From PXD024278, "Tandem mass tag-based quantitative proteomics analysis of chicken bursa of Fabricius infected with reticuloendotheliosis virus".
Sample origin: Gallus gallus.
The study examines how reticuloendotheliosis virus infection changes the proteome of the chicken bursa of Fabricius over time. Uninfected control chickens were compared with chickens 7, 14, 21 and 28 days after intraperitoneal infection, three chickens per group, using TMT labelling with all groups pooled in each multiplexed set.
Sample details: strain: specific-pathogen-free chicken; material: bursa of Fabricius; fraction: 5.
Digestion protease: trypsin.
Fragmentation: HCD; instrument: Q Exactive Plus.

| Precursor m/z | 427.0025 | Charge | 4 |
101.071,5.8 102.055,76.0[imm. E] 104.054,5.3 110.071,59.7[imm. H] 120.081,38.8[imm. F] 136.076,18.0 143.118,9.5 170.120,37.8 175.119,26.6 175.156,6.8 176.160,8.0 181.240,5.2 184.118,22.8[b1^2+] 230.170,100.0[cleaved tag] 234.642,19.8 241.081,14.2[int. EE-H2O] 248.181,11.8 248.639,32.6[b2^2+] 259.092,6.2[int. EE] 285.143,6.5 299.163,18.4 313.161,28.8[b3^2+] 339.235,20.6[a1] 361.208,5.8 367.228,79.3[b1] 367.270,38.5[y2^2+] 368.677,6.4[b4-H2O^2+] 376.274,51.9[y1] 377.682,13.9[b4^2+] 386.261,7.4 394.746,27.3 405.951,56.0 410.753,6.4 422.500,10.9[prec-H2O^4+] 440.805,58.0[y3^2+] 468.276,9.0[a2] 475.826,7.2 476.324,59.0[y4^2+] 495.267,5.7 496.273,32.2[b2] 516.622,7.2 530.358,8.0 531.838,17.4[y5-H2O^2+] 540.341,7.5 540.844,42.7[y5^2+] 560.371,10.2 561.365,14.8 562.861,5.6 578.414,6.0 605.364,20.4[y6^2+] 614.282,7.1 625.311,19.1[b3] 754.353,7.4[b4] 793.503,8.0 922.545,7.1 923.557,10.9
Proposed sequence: [TMT6plex]-HEEEAFK[TMT6plex]K[TMT6plex]
Conf.: 99%
Modified residues: a TMT 6/10/11-plex tag on the N-terminus, a TMT 6/10/11-plex tag on K7 and a TMT 6/10/11-plex tag on K8 | Monoisotopic mass: 1703.9815 Da | Share of listed intensity explained: 69% | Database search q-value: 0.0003 | From protein: Mitochondrial ribosomal protein S34 (MRPS34, A0A8V0YY68) | Location: 144-151 | Taxon: Gallus gallus | Order not shown by the fragments: none